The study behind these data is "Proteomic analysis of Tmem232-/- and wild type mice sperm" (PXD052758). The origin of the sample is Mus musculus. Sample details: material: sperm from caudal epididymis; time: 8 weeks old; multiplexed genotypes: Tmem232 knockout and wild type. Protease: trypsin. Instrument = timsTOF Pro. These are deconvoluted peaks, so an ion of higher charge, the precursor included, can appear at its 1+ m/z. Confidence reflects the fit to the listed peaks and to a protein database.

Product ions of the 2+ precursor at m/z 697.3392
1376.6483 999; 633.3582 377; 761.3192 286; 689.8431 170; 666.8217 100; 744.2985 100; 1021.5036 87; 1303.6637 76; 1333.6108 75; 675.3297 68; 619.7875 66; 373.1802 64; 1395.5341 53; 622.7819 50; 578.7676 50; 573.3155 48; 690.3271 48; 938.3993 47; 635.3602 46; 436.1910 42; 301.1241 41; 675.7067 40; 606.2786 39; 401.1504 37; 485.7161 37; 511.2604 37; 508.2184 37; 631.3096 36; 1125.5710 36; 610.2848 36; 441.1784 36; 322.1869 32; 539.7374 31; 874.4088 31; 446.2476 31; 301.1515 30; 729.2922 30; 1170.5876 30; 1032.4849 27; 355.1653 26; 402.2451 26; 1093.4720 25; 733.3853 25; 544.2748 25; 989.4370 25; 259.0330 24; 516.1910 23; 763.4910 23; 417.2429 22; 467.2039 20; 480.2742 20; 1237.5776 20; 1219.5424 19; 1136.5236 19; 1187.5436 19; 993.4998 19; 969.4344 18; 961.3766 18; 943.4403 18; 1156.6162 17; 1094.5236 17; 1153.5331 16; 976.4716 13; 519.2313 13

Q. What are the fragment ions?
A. 633.36 is y5, 1021.50 is y8, 511.26 is y8(2+), 1136.52 is y9, 1237.58 is y10, 373.18 is b3, 761.32 is b6, 969.43 is b8, 1219.54 is b10, 610.28 is b10(2+), 744.30 is b6-NH3, 441.18 is b7-NH3(2+), 322.19 is HAL internal

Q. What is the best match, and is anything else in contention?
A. {"RTDLC(cam)DHALHR": 0.99}